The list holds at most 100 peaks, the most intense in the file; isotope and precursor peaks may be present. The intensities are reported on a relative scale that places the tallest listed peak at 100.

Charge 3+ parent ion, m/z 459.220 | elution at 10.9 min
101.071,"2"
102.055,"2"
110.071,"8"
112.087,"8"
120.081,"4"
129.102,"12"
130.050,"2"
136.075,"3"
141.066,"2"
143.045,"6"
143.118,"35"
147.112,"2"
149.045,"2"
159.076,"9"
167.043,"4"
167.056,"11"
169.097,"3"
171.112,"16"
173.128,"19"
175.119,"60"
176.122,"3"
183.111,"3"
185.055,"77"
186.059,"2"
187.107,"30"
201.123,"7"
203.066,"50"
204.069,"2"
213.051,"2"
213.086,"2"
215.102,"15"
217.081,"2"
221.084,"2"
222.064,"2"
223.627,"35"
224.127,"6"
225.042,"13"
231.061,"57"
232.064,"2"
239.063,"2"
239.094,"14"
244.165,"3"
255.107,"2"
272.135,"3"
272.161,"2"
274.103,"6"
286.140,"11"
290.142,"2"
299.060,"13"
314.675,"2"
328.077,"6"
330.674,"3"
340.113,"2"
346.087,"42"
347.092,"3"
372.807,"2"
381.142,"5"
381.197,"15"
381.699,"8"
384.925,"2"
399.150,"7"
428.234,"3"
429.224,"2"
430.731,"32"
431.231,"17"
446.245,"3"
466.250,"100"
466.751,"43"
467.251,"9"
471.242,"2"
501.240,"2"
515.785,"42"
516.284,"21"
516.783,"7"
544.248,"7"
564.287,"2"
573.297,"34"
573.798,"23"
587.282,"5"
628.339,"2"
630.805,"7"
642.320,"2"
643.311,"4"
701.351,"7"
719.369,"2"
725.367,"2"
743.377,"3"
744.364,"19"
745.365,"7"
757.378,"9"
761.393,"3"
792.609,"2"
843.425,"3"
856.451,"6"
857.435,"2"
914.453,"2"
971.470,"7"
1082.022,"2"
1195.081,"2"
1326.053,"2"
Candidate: DDDVAVTVDRDR (99%)
Molecular formula: C54H90N18O24
Calculated monoisotopic mass: 1374.6375 Da
Intensity explained: 74%
Backbone bonds with an ion: 10 of 11
Protein: Syntaxin-1A (STX1A, Q16623)
Organism: Homo sapiens
Ions assigned:
- Imm-R-NH3, 112.087
- int(VA-CO), 143.118
- int(VA), 171.112
- int(VT-CO), 173.128
- y1, 175.119
- y1 M+1, 176.122
- int(VT-H2O), 183.111
- int(DV-CO), 187.107
- int(VT), 201.123
- a2, 203.066
- a2 M+1, 204.069
- b2-H2O, 213.051
- int(DV), 215.102
- y3++, 223.627
- y3++ M+1, 224.127
- b2, 231.061
- b2 M+1, 232.064
- y2-H2O, 272.135
- int(AVT), 272.161
- int(DVA), 286.140
- y2, 290.142
- b3-H2O, 328.077
- y5++, 330.674
- b3, 346.087
- b3 M+1, 347.092
- y6++, 381.197
- y6++ M+1, 381.699
- y3-H2O, 428.234
- y3-NH3, 429.224
- y7++, 430.731
- y7++ M+1, 431.231
- y3, 446.245
- y8++, 466.250
- y8++ M+1, 466.751
- y8++ M+2, 467.251
- y9++, 515.785
- y9++ M+1, 516.284
- y9++ M+2, 516.783
- y4-NH3, 544.248
- y10-H2O++, 564.287
- y10++, 573.297
- y10++ M+1, 573.798
- y11++, 630.805
- y5-NH3, 643.311
- y6-H2O, 743.377
- y6-NH3, 744.364
- y6-NH3 M+1, 745.365
- y6, 761.393
- y7-NH3, 843.425

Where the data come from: Species: Homo sapiens. The sample: run type: fraction series; material: post-mortem brain tissue; clinical group: dementia; fraction: ERLIC fraction 24. Fragmentation was done with HCD.